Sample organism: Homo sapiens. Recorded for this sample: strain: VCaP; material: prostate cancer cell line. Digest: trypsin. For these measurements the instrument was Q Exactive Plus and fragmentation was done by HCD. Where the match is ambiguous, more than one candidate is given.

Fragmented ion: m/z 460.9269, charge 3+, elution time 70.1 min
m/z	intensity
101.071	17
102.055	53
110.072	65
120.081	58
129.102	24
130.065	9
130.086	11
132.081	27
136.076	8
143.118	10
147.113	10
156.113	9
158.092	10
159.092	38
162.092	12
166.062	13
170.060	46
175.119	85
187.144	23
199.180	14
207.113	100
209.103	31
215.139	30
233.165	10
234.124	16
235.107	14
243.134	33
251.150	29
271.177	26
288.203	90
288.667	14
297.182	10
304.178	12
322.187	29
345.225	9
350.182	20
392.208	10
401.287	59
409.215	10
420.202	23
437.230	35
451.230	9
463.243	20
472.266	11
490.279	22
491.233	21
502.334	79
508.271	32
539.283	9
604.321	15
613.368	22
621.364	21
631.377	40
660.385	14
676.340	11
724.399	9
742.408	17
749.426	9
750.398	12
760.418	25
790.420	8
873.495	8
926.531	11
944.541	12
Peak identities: 102.055 (Imm-E) | 110.072 (Imm-H) | 158.092 (y1-17) | 159.092 (Imm-W) | 175.119 (y1) | 187.144 (internal TI-28) | 209.103 (internal HA) | 215.139 (internal TI) | 243.134 (internal LE) | 251.150 (internal IH) | 271.177 (y2-17) | 288.203 (y2) | 322.187 (internal IHA) | 401.287 (y3) | 437.230 (b3) | 451.230 (internal HALE) | 502.334 (y4) | 508.271 (b4) | 613.368 (y5-18) | 631.377 (y5) | 742.408 (y6-18) | 750.398 (b6) | 760.418 (y6) | 873.495 (y7) | 926.531 (y8-18) | 944.541 (y8)
Interpretation: WIHALEETILR (99%)
Mass error: +2.0 ppm; Cleavages seen: 8 of 10; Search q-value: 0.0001; From protein: Oxysterol-binding protein-related protein 9 (OSBPL9, Q96SU4); Precursor neutral mass: 1379.759 Da; Order not shown by the fragments: W1-H3